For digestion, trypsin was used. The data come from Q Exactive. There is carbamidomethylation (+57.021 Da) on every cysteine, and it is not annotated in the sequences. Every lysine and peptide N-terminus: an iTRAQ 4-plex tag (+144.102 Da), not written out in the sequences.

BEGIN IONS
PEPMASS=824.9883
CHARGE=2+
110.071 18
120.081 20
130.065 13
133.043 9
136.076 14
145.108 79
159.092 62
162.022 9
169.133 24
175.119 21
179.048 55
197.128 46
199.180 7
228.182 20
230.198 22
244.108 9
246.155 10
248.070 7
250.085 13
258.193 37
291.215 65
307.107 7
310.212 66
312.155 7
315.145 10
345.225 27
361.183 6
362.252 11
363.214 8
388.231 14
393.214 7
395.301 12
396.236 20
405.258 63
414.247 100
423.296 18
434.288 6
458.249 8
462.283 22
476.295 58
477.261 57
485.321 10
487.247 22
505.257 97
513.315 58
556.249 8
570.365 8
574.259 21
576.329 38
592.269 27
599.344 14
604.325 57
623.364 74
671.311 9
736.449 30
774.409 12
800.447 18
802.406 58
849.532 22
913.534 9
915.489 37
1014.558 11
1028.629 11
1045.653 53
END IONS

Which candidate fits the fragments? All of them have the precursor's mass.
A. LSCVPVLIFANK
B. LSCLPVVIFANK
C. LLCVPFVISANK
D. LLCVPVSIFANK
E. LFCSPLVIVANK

A, peptide LSCVPVLIFANK. The b and y ion matches total 13 for A, 9 for B, 4 for C, 7 for D and 4 for E.

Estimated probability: 0.99
Explained peaks: 120.081: imm F, 133.043: imm C(cam), 145.108: whole tag, 169.133: internal VP-28, 197.128: internal VP, 230.198: a1, 248.070: internal SC, 258.193: b1, 291.215: y1, 310.212: internal PVL, 345.225: b2, 388.231: y2-17, 405.258: y2, 423.296: internal PVLI, 476.295: y3, 477.261: a3, 487.247: b3-18, 505.257: b3, 570.365: internal PVLIF, 576.329: a4, 604.325: b4, 623.364: y4, 736.449: y5, 800.447: b6, 849.532: y6, 913.534: b7, 1028.629: y8-17, 1045.653: y8